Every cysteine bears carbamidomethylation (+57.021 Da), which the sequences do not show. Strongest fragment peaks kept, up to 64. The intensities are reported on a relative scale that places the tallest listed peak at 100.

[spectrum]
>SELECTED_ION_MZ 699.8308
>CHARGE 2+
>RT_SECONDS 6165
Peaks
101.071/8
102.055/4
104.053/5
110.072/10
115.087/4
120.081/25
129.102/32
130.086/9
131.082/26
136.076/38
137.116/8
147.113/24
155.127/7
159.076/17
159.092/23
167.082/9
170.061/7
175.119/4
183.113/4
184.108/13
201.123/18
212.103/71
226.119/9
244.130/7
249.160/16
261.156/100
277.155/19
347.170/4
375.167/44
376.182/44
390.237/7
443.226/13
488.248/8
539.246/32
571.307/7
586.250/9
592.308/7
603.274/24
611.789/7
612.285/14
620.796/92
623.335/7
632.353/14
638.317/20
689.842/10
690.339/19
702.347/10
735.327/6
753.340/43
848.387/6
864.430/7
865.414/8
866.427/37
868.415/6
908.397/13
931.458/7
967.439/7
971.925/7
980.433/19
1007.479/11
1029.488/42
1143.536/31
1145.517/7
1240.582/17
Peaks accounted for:
ion	m/z
y1-H2O	129.102
y1-NH3	130.086
a2	131.082
Imm-Y	136.076
y1	147.113
b2	159.076
internal-PN-CO	184.108
internal-PN	212.103
y2-NH3	244.130
internal-YL-CO	249.160
y2	261.156
internal-YL	277.155
internal-PNY	375.167
y3	376.182
internal-PNYL	488.248
y4	539.246
internal-PNYLD	603.274
y10-H2O(2+)	611.789
y10-NH3(2+)	612.285
y10(2+)	620.796
y5	638.317
internal-PNYLDV	702.347
y6-H2O	735.327
y6	753.340
y7	866.427
y8	1029.488
y9	1143.536
y10	1240.582
Likeliest peptide: SAPNYLDVYN(+0.98)NK
Probability correct: 98%
Modifications: deamidation on N10 | Formula: C62H91N15O22 | Precursor error: +0.5 ppm | Explained intensity: 71% | Cleavages seen: 10 of 11 | Neutral mass: 1397.647 Da | Order not shown by the fragments: S1-A2

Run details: The sample was sourced from Homo sapiens. Conditions of this sample: material: FFPE prostate tissue; extract: whole cell protein extract; method: super-SILAC spike-in, SAX fractionation, Q Exactive. Fragment ions were generated by HCD.